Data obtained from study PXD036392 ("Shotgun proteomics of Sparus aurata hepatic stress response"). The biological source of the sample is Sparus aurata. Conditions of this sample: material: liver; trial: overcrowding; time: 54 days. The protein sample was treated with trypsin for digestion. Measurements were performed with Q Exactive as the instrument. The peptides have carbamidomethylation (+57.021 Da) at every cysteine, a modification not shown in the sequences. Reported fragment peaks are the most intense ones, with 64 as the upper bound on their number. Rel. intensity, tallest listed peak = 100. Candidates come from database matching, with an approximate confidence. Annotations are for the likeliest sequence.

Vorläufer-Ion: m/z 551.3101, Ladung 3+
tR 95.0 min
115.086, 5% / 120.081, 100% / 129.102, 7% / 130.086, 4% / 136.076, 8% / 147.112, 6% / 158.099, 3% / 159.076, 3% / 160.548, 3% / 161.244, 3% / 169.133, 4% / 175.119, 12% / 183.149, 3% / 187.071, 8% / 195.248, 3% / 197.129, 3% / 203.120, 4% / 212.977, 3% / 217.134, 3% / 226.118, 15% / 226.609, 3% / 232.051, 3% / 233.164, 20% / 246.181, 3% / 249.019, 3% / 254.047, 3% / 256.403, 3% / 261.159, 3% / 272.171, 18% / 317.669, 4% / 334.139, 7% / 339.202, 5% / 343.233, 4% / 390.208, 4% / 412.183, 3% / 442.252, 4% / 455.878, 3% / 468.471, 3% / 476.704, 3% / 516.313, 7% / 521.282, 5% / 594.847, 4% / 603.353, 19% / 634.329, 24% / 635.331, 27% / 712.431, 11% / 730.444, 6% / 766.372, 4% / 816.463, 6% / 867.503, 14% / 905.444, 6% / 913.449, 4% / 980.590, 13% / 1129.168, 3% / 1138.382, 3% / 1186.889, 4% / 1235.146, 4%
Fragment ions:
m/z 175.12: y1 +R
m/z 516.31: y4 +LVE
m/z 730.44: y6 +TI
m/z 867.50: y7 +H
m/z 980.59: y8 +L
m/z 603.35: y10 2+ +PQ
m/z 261.16: b2 +FL
m/z 712.43: y6-H2O
m/z 905.44: b8-NH3
m/z 233.16: a2
m/z 159.08: internal-AD-CO
m/z 187.07: internal-AD
m/z 226.12: internal-PQ
m/z 339.20: internal-PQL
m/z 412.18: internal-ADPQ
m/z 120.08: imm F
Best match: FLADPQLHTILVER, very high
PTMs: none
Chemical formula: C76H122N20O21
Calculated mass: 1650.9093 Da
Share of listed intensity explained: 53%
Bond coverage: 7 of 13
Species: Sparus aurata
Measured neutral mass: 1650.908 Da